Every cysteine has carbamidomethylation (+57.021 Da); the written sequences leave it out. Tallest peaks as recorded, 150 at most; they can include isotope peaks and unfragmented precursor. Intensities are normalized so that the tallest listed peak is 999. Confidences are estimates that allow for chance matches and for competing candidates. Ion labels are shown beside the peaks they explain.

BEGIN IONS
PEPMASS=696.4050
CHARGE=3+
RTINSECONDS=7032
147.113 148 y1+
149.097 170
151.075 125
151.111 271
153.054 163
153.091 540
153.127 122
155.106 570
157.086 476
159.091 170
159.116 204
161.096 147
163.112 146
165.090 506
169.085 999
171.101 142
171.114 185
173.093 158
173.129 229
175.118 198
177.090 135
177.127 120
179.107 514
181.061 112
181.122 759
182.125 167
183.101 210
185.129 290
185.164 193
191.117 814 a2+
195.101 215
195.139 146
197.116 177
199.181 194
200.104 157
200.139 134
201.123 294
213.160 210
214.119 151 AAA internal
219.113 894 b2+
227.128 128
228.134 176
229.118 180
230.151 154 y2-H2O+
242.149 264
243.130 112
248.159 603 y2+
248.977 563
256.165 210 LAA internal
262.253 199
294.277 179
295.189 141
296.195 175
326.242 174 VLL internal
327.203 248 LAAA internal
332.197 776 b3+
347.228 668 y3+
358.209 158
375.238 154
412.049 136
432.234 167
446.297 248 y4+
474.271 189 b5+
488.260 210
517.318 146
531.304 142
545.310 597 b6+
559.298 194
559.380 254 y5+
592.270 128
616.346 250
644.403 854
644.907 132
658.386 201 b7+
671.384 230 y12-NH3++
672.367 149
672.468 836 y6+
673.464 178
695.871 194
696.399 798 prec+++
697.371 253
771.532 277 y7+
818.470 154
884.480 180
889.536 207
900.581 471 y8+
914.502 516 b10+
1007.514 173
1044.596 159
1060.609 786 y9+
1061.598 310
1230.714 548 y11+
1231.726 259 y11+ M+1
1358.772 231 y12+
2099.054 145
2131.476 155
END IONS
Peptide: AFLAAALAQGLCEVLLVVTK
P(correct): 0.99
Chemical formula: C96H163N23O26S | Calculated monoisotopic mass: 2086.1860 Da | Error: +3.4 ppm | Intensity explained: 40% | Bonds covered: 17 of 19 | Source protein: Josephin-2 (JOSD2, Q8TAC2) | Location: 157-176 | Species: Homo sapiens

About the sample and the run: The biological material was derived from Homo sapiens. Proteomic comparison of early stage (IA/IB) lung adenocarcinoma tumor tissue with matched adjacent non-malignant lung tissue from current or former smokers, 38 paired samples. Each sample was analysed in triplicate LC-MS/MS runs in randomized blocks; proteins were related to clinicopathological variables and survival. Conditions of this sample: material: lung tissue; clinical group: lung adenocarcinoma tumor; method: nanoLC-MS/MS, Q Exactive Plus, data-dependent, label-free. Enzymatic digestion was performed using trypsin. Fragmentation used: HCD.